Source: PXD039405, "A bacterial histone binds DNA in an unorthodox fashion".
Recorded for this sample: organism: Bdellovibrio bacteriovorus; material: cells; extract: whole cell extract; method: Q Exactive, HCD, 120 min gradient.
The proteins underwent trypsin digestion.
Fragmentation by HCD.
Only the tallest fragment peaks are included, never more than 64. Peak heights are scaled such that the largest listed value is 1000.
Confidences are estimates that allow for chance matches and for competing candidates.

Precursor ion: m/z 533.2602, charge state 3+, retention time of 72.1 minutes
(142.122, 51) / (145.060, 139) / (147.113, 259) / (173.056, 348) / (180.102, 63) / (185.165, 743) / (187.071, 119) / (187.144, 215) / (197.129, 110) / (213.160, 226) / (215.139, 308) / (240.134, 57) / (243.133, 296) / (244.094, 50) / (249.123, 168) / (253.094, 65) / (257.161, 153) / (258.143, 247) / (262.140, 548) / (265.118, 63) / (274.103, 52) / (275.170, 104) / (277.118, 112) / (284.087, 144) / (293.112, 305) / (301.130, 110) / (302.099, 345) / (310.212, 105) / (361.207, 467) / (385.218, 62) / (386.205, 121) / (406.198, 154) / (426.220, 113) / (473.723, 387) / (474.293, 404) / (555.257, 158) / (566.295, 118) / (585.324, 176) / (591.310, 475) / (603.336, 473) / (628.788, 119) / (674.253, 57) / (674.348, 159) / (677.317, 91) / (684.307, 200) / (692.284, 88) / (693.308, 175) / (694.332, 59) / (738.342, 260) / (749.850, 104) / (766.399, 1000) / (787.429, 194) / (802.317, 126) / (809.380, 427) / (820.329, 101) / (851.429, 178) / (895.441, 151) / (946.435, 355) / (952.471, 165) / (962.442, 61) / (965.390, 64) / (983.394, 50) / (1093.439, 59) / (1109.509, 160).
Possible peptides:
#1 VLEFYHDQYQQK (99%)
PTMs: none | Share of listed intensity explained: 32% | Backbone bonds with an ion: 9 of 11 | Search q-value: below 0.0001 | Protein: Chemotaxis protein (B9G79_03905, A0A1Z3N5K8) | Location: 60-71 | Taxon: Bdellovibrio bacteriovorus | Measured neutral mass: 1596.759 Da | Order not fixed by the main ion series: D7-Q8, Y9-Q10
Assigned peaks: 185.165 (a2), 809.380 (y6), 473.723 (y7++), 946.435 (y7), 147.113 (y1), 258.143 (y2-NH3), 213.160 (b2), 684.307 (y10-H2O++), 693.308 (y10++), 1109.509 (y8), 555.257 (y8++), 257.161 (y2-H2O), 386.205 (y3-NH3), 628.788 (y9++), 566.295 (y4), 749.850 (y11++), 275.170 (y2), 677.317 (y5-NH3), 385.218 (y3-H2O)
Apparently also in the isolation window: LTLM(ox)SESLR (2+), giving 215.139 (b2), 591.310 (y5), 738.342 (y6), 851.429 (y7), 952.471 (y8)